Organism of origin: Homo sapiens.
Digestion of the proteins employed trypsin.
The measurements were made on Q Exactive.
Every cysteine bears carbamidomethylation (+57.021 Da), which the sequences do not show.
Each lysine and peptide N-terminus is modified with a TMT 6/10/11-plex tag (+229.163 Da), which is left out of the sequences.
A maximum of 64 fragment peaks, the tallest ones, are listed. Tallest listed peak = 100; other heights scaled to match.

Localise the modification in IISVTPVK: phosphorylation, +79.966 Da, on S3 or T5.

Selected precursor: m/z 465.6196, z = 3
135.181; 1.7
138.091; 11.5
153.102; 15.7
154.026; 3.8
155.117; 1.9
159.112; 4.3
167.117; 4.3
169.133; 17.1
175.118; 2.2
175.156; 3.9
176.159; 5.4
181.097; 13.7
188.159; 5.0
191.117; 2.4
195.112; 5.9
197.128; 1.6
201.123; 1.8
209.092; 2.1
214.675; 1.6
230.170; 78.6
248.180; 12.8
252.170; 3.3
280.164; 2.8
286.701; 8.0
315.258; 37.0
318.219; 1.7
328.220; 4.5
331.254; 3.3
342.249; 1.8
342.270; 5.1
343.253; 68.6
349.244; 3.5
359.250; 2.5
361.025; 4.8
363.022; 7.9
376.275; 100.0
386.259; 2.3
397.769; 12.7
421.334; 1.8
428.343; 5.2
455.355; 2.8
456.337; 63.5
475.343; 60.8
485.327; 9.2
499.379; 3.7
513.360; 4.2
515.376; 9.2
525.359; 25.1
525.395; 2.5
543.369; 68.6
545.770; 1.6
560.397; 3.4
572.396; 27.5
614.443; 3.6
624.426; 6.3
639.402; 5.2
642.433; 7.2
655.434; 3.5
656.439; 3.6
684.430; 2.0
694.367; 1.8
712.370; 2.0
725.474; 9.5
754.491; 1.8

The peptide is IISVT(+79.97)PVK; the site is T5. b3 at 543.369 and b4 at 642.433 can be explained by T5 but not by S3.

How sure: secure
Fragment matches: {"376.275": "y1", "230.170": "cleaved tag", "543.369": "b3", "343.253": "b1", "456.337": "b2", "475.343": "y2", "315.258": "a1", "572.396": "y3", "525.359": "b3-H2O", "169.133": "PV-CO internal", "725.474": "b5-H3PO4", "515.376": "a3", "286.701": "y3++", "642.433": "b4", "624.426": "b4-H2O", "428.343": "a2", "328.220": "y4-H3PO4++", "614.443": "a4", "655.434": "y4-H3PO4", "359.250": "y1-NH3", "201.123": "IS internal", "197.128": "PV internal"}